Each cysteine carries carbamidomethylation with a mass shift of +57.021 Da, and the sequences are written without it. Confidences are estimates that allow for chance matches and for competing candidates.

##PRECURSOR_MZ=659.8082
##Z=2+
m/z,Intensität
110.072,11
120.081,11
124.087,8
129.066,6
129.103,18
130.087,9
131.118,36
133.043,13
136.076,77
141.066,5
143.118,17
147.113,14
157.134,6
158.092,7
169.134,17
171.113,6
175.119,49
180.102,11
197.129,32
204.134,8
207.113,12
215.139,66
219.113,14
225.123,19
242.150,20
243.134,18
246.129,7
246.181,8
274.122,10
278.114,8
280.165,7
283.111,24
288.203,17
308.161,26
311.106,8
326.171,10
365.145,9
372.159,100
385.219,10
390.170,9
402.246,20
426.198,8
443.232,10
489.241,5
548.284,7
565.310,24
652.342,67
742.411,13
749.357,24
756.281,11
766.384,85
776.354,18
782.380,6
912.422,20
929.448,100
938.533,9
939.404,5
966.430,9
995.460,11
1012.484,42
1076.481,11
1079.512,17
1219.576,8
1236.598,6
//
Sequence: ELM[Oxidation]YNSYNLR (secure)
PTMs: oxidation on M3
Precursor mass error: -0.4 ppm
Explained intensity: 64%
Bonds covered: 8 of 9
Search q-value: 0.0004
Residues whose order the peaks leave open: E1-L2
Fragment ions:
m/z 175.119: y1
m/z 288.203: y2
m/z 402.246: y3
m/z 565.310: y4
m/z 652.342: y5
m/z 766.384: y6
m/z 929.448: y7
m/z 1076.481: y8
m/z 243.134: b2
m/z 390.170: b3
m/z 158.092: y1-NH3
m/z 385.219: y3-NH3
m/z 548.284: y4-NH3
m/z 749.357: y6-NH3
m/z 912.422: y7-NH3
m/z 1012.484: y8-CH4SO
m/z 225.123: b2-H2O
m/z 326.171: b3-CH4SO
m/z 372.159: b3-H2O
m/z 215.139: a2
m/z 278.114: internal-YN
m/z 283.111: internal-M[Oxidation]Y-CO
m/z 311.106: internal-M[Oxidation]Y
m/z 365.145: internal-YNS
m/z 136.076: Y immonium

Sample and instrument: Organisms in this study: Spodoptera frugiperda and Trichoplusia ni. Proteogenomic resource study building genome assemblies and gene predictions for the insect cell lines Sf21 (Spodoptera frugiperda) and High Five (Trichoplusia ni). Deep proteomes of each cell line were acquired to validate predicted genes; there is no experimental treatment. The protein sample was treated with trypsin for digestion. The software merged each recognised isotope cluster into one peak at charge 1.